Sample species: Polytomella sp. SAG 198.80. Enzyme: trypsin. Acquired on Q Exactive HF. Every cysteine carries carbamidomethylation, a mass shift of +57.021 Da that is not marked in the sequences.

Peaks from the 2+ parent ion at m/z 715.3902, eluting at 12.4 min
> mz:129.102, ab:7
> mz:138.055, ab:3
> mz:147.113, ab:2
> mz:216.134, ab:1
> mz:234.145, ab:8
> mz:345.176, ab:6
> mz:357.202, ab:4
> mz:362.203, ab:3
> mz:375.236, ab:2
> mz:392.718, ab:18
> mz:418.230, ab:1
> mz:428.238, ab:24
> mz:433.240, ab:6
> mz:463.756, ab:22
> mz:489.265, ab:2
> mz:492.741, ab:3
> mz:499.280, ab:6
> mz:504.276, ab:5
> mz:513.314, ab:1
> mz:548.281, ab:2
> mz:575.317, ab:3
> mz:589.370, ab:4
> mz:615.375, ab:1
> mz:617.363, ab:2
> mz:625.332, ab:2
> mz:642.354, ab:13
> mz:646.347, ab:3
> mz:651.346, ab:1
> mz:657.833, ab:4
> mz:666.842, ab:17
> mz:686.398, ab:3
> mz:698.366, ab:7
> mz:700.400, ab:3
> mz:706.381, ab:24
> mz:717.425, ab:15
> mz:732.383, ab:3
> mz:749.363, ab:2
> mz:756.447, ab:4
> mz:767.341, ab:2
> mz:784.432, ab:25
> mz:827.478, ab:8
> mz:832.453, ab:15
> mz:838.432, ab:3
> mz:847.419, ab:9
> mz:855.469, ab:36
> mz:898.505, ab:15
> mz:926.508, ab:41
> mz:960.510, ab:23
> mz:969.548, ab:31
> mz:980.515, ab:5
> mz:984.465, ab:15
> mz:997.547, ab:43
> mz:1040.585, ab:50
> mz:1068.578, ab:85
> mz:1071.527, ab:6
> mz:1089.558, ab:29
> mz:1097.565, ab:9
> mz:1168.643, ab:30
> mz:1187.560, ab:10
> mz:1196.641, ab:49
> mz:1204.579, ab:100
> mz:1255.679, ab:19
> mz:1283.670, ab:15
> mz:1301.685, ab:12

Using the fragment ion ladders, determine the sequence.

The precursor appears at m/z 715.3902 with charge 2+; its neutral mass is 1428.766 Da.

y series from the C-terminal end, starting value H2O + H+ (19.018):
y1 147.113: +128.095 = K
y2 234.145: +87.032 = S
y3 362.203: +128.058 = Q
y4 433.240: +71.037 = A
y5 504.276: +71.036 = A
y6 575.317: +71.041 = A
y7 646.347: +71.030 = A
Taking the last y ion from MH+ leaves 783.43 = a gap that this step does not resolve

Take a proton (1.007) as the start and read the b series from the N-terminus:
b? 513.314: +512.307 = a gap that this step does not resolve
b? 642.354: +129.040 = E
b? 784.432: +142.078 = tentatively A + A
b? 855.469: +71.037 = A
b? 926.508: +71.039 = A
b? 997.547: +71.039 = A
b? 1068.578: +71.031 = A
b? 1196.641: +128.063 = Q
b? 1283.670: +87.029 = S
Interval from the last b ion to the full peptide (MH+ less H2O): 128.09 = K

Sequence with mass gaps: <512.307>E<142.078>AAAAQSK.

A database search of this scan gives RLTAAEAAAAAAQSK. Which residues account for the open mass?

Gap 512.307 -> RLTAA (512.307)
Gap 142.078 -> AA (142.074)
Its calculated mass is 1428.768 Da, and the precursor gives 1428.766.

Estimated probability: 0.98
Assigned peaks:
mz,ion
129.10,y1-H2O
147.11,y1
216.13,y2-H2O
234.15,y2
345.18,y3-NH3
357.20,b7^2
362.20,y3
392.72,b8^2
428.24,b9^2
433.24,y4
463.76,b10^2
499.28,b11^2
504.28,y5
513.31,b5
575.32,y6
625.33,b6-NH3
642.35,b6
646.35,y7
706.38,precursor-H2O^2
784.43,b8
827.48,a9
855.47,b9
898.51,a10
926.51,b10
969.55,a11
980.52,b11-NH3
997.55,b11
1040.59,a12
1068.58,b12
1168.64,a13
1196.64,b13
1255.68,a14
1283.67,b14